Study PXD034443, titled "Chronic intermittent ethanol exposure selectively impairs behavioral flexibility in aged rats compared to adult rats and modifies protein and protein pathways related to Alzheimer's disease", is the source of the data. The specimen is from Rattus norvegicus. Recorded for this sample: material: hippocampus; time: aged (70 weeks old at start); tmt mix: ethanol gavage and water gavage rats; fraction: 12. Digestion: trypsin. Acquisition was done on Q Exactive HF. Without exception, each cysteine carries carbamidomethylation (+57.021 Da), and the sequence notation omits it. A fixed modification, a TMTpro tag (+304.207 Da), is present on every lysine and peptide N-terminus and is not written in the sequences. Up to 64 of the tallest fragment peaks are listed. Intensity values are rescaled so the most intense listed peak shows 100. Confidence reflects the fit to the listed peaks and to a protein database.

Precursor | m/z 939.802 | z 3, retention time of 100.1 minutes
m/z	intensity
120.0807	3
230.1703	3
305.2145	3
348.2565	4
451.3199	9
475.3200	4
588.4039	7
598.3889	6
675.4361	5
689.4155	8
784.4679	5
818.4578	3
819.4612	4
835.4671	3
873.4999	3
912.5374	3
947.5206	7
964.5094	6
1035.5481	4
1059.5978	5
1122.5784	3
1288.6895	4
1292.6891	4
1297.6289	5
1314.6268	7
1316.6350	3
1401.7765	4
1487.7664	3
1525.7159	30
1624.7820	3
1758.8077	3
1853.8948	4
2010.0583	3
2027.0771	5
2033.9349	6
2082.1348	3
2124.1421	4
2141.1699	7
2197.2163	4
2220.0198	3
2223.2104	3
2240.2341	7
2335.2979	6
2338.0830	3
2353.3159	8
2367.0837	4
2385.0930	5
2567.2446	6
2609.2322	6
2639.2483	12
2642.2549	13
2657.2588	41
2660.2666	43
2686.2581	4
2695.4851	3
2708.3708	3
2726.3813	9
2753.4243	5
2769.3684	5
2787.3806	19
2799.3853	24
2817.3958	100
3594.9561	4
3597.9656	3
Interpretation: GILSCEASAVPMAEFQWFK plus a calcium ion in place of two protons (+37.947 Da), site not determined - 90%
From protein: Opioid-binding protein/cell adhesion molecule (Opcml, P32736) | Position in protein: 240-258 | Observed mass: 2816.384 Da
Peak labels:
| m/z | ion |
|---|---|
| 120.08 | imm(F) |
| 305.21 | cleaved tag |
| 451.32 | y1 |
| 475.32 | b2 |
| 588.40 | b3 |
| 598.39 | y2 |
| 675.44 | b4 |
| 784.47 | y3 |
| 835.47 | b5 |
| 964.51 | b6 |
| 1035.55 | b7 |
| 1059.60 | y5 |
| 1122.58 | b8 |
| 1292.69 | b10 |
| 1297.63 | y7 |
| 1525.72 | y9 |
| 1624.78 | y10 |
| 1758.81 | b14 |
| 1853.89 | y13 |
| 2033.93 | b16 |
| 2220.02 | b17 |
| 2367.08 | b18 |
| 2817.40 | precursor |